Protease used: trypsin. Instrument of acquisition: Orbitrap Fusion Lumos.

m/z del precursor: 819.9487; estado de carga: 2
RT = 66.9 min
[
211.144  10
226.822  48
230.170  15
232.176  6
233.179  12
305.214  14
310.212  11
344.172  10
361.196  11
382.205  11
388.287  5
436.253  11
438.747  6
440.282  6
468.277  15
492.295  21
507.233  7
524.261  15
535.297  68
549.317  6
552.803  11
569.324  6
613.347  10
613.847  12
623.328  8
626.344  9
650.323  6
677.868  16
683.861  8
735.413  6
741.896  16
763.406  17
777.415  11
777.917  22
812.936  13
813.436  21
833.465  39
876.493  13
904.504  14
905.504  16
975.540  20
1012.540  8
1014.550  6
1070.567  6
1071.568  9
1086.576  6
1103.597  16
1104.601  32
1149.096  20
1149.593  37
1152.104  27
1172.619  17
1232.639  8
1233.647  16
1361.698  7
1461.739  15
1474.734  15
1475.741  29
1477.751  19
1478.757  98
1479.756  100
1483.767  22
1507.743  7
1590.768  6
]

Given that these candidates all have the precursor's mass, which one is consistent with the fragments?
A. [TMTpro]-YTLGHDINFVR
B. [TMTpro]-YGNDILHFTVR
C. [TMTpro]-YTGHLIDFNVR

Candidate C. b and y ions that find a matching peak: 10 for A, 1 for B and 12 for C.

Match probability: 99%
Interpreted peaks: y(4) at 535.297, b(7) at 1104.601, b(4) at 763.406, b(8)-H2O at 1233.647, b(1) at 468.277, whole tag at 305.214, b(5) at 876.493, y(6) 2+ at 382.205, b(7) 2+ at 552.803, b(3) at 626.344, b(7)-H2O at 1086.576, y(9) at 1070.567, a(1) at 440.282, b(2) at 569.324, b(5) 2+ at 438.747, a(4) at 735.413, y(5) at 650.323
Probable second peptide in the scan: [TMTpro]-MK[TMTpro]DNQEQAAPIVYWR/3 at m/z 819.78, with y(2) at 361.196, y(3) at 524.261, y(4) at 623.328, y(6) at 833.465, y(7) at 904.504, y(8) at 975.540, y(9) at 1103.597, y(10) at 1232.639, y(12) at 1474.734